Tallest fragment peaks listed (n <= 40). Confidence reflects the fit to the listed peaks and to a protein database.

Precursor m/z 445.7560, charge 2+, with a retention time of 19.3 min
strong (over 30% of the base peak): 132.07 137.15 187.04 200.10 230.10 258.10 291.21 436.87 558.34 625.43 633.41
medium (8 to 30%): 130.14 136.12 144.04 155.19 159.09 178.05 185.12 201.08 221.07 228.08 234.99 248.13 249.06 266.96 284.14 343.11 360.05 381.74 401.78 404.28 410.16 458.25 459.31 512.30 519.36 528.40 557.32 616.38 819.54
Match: AWNDIK(+8)K(+8) (confidence 99%)
Modifications: a heavy SILAC label on K6 and a heavy SILAC label on K7; Monoisotopic mass: 889.4992 Da; Explained intensity: 43%; Bonds covered: 6 of 6; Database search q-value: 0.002; Protein match: Large ribosomal subunit protein uL4 (RPL4, P36578); Residues: 176-182
Assigned peaks: y1-H2O 137.15, y1 155.19, imm(W) 159.09, a2 230.10, b2 258.10, y2 291.21, y3 404.28, y6++ 410.16, parent-H2O++ 436.87, y4 519.36, y5-NH3 616.38, y5 633.41, y6 819.54

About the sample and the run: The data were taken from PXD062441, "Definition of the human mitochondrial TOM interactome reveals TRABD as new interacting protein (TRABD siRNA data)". This one is from Homo sapiens. The sample: strain: HEK293 Flp-In T-REx; material: whole cell lysate; medium: SILAC DMEM high glucose with 10% dialyzed FBS; time: 72 h after siRNA transfection; silac mix: TRABD siRNA versus non-targeting siRNA. Proteolytic enzyme: trypsin. Fragmentation: HCD; instrument: Orbitrap Ascend. Fragment m/z values are accurate only to about 0.5.